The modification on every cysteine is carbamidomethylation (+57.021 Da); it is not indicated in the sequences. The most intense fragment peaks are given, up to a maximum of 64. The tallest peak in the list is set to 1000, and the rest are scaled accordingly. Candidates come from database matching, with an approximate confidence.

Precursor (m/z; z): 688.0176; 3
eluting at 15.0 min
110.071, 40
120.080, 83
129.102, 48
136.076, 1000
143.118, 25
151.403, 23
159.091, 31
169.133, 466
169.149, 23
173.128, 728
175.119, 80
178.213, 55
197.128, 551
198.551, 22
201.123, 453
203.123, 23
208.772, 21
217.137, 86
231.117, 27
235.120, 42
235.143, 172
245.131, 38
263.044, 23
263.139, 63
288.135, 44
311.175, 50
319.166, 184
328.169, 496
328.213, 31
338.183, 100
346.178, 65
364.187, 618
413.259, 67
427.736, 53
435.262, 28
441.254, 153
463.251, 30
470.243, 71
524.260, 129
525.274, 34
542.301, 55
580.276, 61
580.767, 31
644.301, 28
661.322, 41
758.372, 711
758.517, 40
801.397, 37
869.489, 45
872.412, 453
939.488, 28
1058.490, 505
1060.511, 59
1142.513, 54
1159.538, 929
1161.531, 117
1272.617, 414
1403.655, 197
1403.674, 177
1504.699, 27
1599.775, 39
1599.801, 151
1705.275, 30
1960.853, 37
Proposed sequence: SLYVPVMITWNPHWYR, probability 99%
Modified residues: none
Formula: C100H140N24O22S
Mass error: +0.7 ppm
Bonds covered: 13 of 15
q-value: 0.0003
Interpreted peaks: y1 at 175.119 | y2 at 338.183 | y3 at 524.260 | y4 at 661.322 | y5 at 758.372 | y6 at 872.412 | y7 at 1058.490 | y8 at 1159.538 | y8++ at 580.276 | y9 at 1272.617 | y10 at 1403.674 | y12 at 1599.801 | b2 at 201.123 | b3 at 364.187 | b4 at 463.251 | y4-NH3 at 644.301 | y8-NH3 at 1142.513 | b3-H2O at 346.178 | b5-H2O at 542.301 | a2 at 173.128 | a4 at 435.262 | internal VP-CO at 169.133 | internal VP at 197.128 | internal VM-CO at 203.123 | internal MI-CO at 217.137 | internal VM at 231.117 | internal PH at 235.120 | internal YV-CO at 235.143 | internal MI at 245.131 | internal YV at 263.139 | internal TW at 288.135 | internal PVM at 328.169 | internal PVMI at 441.254 | imm(H) at 110.071 | imm(Y) at 136.076 | imm(W) at 159.091

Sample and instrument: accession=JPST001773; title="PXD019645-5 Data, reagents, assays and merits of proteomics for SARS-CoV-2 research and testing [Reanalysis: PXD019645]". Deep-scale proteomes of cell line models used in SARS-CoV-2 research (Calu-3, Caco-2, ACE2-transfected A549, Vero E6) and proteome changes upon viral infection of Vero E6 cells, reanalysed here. The protease used was trypsin. Measurements were performed with Orbitrap Fusion Lumos as the instrument.